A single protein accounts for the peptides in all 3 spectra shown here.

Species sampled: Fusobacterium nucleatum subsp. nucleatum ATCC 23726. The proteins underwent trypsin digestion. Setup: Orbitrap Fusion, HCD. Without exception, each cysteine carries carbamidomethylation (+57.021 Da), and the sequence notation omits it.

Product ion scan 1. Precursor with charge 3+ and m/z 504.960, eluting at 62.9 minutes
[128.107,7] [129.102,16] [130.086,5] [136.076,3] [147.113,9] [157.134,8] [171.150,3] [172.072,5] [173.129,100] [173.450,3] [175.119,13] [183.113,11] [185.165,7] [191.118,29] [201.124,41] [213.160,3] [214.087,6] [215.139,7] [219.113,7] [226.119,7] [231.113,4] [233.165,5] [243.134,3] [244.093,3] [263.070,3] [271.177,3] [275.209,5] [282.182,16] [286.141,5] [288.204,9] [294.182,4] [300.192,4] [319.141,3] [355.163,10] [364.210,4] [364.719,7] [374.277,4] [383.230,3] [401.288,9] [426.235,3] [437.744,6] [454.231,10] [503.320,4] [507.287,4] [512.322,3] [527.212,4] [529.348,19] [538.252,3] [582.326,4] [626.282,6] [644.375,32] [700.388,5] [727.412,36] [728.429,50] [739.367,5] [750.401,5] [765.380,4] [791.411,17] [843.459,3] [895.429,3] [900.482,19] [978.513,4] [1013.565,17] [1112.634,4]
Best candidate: TVVTVLGDPQEVKK 99%
Matched peaks:
[128.107,7](n/a) [129.102,16](y1-18) [130.086,5](y1-17) [136.076,3](n/a) [147.113,9](y1) [157.134,8](n/a) [171.150,3](n/a) [172.072,5](n/a) [173.129,100](a2) [173.450,3](n/a) [175.119,13](n/a) [183.113,11](b2-18) [185.165,7](internal VL-28) [191.118,29](n/a) [201.124,41](b2) [213.160,3](internal VL) [214.087,6](n/a) [215.139,7](n/a) [219.113,7](n/a) [226.119,7](internal PQ) [231.113,4](n/a) [233.165,5](n/a) [243.134,3](n/a) [244.093,3](n/a) [263.070,3](n/a) [271.177,3](n/a) [275.209,5](y2) [282.182,16](b3-18) [286.141,5](internal LGD) [288.204,9](n/a) [294.182,4](n/a) [300.192,4](b3) [319.141,3](n/a) [355.163,10](internal PQE) [364.210,4](n/a) [364.719,7](y6^2) [374.277,4](y3) [383.230,3](b4-18) [401.288,9](n/a) [426.235,3](n/a) [437.744,6](n/a) [454.231,10](internal PQEV) [503.320,4](y4) [507.287,4](y9^2) [512.322,3](n/a) [527.212,4](n/a) [529.348,19](n/a) [538.252,3](n/a) [582.326,4](internal PQEVK) [626.282,6](n/a) [644.375,32](n/a) [700.388,5](n/a) [727.412,36](n/a) [728.429,50](y6) [739.367,5](n/a) [750.401,5](n/a) [765.380,4](n/a) [791.411,17](n/a) [843.459,3](y7) [895.429,3](n/a) [900.482,19](y8) [978.513,4](n/a) [1013.565,17](y9) [1112.634,4](y10)

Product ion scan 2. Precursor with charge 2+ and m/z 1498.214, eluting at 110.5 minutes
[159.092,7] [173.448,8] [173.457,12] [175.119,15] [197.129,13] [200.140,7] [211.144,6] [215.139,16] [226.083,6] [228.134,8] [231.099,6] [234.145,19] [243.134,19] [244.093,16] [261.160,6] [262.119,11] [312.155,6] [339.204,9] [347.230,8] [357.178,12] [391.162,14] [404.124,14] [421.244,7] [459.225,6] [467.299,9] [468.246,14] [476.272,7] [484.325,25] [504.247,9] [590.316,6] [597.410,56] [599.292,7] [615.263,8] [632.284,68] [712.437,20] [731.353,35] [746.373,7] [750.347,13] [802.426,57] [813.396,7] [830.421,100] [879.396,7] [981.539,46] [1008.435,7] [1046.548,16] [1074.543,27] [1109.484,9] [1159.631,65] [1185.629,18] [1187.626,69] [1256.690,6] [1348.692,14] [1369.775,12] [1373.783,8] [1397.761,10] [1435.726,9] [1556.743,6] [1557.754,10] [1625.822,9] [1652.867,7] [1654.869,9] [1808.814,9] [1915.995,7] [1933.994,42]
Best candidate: RMGATDVVPFLPIQEMTTEECNEISK 99%
Matched peaks:
[159.092,7](n/a) [173.448,8](n/a) [173.457,12](n/a) [175.119,15](n/a) [197.129,13](n/a) [200.140,7](n/a) [211.144,6](n/a) [215.139,16](n/a) [226.083,6](n/a) [228.134,8](n/a) [231.099,6](n/a) [234.145,19](y2) [243.134,19](n/a) [244.093,16](n/a) [261.160,6](n/a) [262.119,11](n/a) [312.155,6](n/a) [339.204,9](internal PIQ) [347.230,8](y3) [357.178,12](internal NEI) [391.162,14](n/a) [404.124,14](internal ECN) [421.244,7](n/a) [459.225,6](n/a) [467.299,9](n/a) [468.246,14](internal PIQE) [476.272,7](y4) [484.325,25](n/a) [504.247,9](n/a) [590.316,6](y5) [597.410,56](n/a) [599.292,7](n/a) [615.263,8](b6-17) [632.284,68](b6) [712.437,20](n/a) [731.353,35](b7) [746.373,7](n/a) [750.347,13](y6) [802.426,57](a8) [813.396,7](b8-17) [830.421,100](b8) [879.396,7](y7) [981.539,46](n/a) [1008.435,7](y8) [1046.548,16](a10) [1074.543,27](b10) [1109.484,9](y9) [1159.631,65](a11) [1185.629,18](n/a) [1187.626,69](b11) [1256.690,6](n/a) [1348.692,14](n/a) [1369.775,12](a13) [1373.783,8](n/a) [1397.761,10](b13) [1435.726,9](n/a) [1556.743,6](n/a) [1557.754,10](n/a) [1625.822,9](n/a) [1652.867,7](n/a) [1654.869,9](b15) [1808.814,9](y15) [1915.995,7](n/a) [1933.994,42](n/a)

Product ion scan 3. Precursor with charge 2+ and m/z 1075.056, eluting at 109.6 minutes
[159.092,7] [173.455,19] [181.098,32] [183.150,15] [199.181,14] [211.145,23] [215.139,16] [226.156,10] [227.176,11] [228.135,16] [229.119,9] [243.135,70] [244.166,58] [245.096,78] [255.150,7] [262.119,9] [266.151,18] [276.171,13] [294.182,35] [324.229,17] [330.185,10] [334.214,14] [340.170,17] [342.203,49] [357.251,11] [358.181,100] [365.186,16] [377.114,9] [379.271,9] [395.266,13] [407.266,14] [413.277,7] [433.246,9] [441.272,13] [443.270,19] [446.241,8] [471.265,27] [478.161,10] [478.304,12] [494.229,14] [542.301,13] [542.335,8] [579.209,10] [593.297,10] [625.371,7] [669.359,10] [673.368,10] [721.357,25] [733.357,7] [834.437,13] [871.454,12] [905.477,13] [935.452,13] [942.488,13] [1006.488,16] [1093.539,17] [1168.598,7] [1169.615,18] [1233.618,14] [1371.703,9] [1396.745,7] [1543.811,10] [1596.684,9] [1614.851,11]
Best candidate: M[+15.9949]PLIAFNINLATTNM[+15.9949]DIPK 99%
Matched peaks:
[159.092,7](n/a) [173.455,19](n/a) [181.098,32](b2-64) [183.150,15](n/a) [199.181,14](n/a) [211.145,23](n/a) [215.139,16](n/a) [226.156,10](y2-18) [227.176,11](n/a) [228.135,16](n/a) [229.119,9](n/a) [243.135,70](n/a) [244.166,58](y2) [245.096,78](b2) [255.150,7](n/a) [262.119,9](n/a) [266.151,18](n/a) [276.171,13](n/a) [294.182,35](b3-64) [324.229,17](internal PLI) [330.185,10](a3) [334.214,14](n/a) [340.170,17](b3-18) [342.203,49](n/a) [357.251,11](y3) [358.181,100](b3) [365.186,16](n/a) [377.114,9](internal NM[+15.9949]D) [379.271,9](n/a) [395.266,13](internal PLIA) [407.266,14](b4-64) [413.277,7](n/a) [433.246,9](n/a) [441.272,13](n/a) [443.270,19](a4) [446.241,8](internal IAFN) [471.265,27](b4) [478.161,10](internal TNM[+15.9949]D) [478.304,12](b5-64) [494.229,14](n/a) [542.301,13](b5) [542.335,8](internal PLIAF) [579.209,10](n/a) [593.297,10](n/a) [625.371,7](b6-64) [669.359,10](y6-64) [673.368,10](n/a) [721.357,25](n/a) [733.357,7](y6) [834.437,13](n/a) [871.454,12](y8-64) [905.477,13](n/a) [935.452,13](y8) [942.488,13](y9-64) [1006.488,16](y9) [1093.539,17](n/a) [1168.598,7](n/a) [1169.615,18](y11-64) [1233.618,14](y11) [1371.703,9](n/a) [1396.745,7](y13-64) [1543.811,10](y14-64) [1596.684,9](n/a) [1614.851,11](y15-64)

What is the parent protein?
glutamate formimidoyltransferase (ftcD, D5RBK0).

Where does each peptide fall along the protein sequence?
TVVTVLGDPQEVKK (47-60), RMGATDVVPFLPIQEMTTEECNEISK (84-109), MPLIAFNINLATTNMDIPK (180-198).

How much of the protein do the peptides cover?
Residue count: 59 covered of 321 total (18%).